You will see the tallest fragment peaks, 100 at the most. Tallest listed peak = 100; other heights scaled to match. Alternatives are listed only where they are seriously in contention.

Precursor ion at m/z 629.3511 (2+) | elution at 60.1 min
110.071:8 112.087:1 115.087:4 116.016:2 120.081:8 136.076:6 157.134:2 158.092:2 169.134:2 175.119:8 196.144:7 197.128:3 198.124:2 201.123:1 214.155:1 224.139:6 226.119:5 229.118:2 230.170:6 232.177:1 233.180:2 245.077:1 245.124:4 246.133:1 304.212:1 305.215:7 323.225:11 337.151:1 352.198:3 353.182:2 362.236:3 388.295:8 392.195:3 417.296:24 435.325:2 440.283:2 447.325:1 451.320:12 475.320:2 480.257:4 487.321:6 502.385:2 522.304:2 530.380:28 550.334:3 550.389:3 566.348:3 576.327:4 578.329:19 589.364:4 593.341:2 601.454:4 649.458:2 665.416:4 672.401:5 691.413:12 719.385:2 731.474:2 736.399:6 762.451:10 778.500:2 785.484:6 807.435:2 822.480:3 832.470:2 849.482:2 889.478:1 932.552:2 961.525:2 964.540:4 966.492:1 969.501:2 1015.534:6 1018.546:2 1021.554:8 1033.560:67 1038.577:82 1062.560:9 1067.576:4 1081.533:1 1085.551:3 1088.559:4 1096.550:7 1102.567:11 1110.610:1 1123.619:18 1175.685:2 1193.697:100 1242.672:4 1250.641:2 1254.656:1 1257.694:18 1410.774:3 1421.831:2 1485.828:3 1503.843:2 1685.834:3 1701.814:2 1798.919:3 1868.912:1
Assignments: {"y1 +R": 175.119, "y4 +LFS": 522.304, "y7++ +GGM[Oxidation]": 392.195, "b1 +[TMTpro]-G": 362.236, "b2 +L": 475.320, "b4 +GG": 589.364, "b5 +M[Oxidation]": 736.399, "b6 +L": 849.482, "y1-NH3": 158.092, "y2-NH3": 245.124, "y7-CH4SO": 719.385, "y8-CH4SO": 832.470, "b5-CH4SO": 672.401, "b6-CH4SO": 785.484, "b7-CH4SO": 932.552, "a2": 447.325, "p": 1257.694, "immonium R-NH3": 112.087, "immonium F": 120.081, "intact tag": 305.215}
ID: [TMTpro]-GLGGM[Oxidation]LFSR (0.90)
Monoisotopic mass: 1256.6872 Da | Precursor mass error: +0.4 ppm | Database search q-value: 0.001 | Neutral mass: 1256.688 Da | Stretches of unproven order: F7-S8

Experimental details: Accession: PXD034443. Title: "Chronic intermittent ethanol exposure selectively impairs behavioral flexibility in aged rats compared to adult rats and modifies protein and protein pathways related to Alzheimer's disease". Sample from Rattus norvegicus. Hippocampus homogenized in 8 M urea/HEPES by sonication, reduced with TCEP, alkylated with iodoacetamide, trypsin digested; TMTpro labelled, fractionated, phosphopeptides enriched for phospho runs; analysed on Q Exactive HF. Recorded for this sample: material: hippocampus; time: young adult (8 weeks old at start); tmt mix: ethanol gavage and water gavage rats; fraction: 13. Proteolytic enzyme: trypsin. The peptides were measured on Q Exactive HF.